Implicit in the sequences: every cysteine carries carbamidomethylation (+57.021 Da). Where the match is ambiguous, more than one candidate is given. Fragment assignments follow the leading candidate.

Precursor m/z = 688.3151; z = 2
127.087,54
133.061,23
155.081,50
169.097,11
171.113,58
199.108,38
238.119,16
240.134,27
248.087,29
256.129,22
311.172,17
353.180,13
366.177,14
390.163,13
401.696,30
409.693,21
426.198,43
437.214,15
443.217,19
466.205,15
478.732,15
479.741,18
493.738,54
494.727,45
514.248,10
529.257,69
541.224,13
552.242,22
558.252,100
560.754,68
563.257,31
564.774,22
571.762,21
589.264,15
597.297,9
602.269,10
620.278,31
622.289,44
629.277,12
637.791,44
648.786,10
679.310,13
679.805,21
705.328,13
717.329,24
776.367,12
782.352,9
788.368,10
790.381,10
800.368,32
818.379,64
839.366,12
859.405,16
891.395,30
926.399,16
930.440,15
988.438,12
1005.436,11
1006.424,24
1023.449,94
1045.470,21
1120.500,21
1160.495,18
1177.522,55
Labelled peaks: y1 +N (133.061), y2 +D (248.087), y4 +AA (390.163), y6 +PA (558.252), y9 +GSH (839.366), y10 +S (926.399), y11 +P (1023.449), y12 +P (1120.500), y12²⁺ (560.754), y13 +G (1177.522), y13²⁺ (589.264), y14²⁺ +P (637.791), b2 +TP (199.108), b3 +G (256.129), b4 +P (353.180), b9 (818.379), b9²⁺ (409.693), b11²⁺ +PA (493.738), b12²⁺ +A (529.257), b13²⁺ +A (564.774), b14²⁺ +D (622.289), y6-NH3 (541.224), y11-H2O (1005.436), y11-NH3 (1006.424), y12-NH3²⁺ (552.242), y13-NH3 (1160.495), y14-NH3²⁺ (629.277), b3-H2O (238.119), b9-H2O (800.368), a2 (171.113), a9 (790.381), parent-H2O²⁺ (679.310), parent-NH3²⁺ (679.805), internal PG-CO (127.087), internal PG (155.081), internal PA (169.097), internal PAA (240.134), internal PAAA (311.172), internal PPSGS (426.198), internal PSGSH (466.205), internal PPSGSH (563.257)
Match: TPGPPSGSHPAAADN, 0.99
Share of listed intensity explained: 77%
Cleavages seen: 11 of 14
Neutral mass: 1374.616 Da

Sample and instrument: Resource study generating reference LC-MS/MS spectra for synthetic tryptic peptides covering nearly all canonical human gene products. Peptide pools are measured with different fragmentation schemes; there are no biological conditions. Conditions of this sample: run type: standard. Note that fragmentation was by HCD. These are synthetic peptides, not a digest.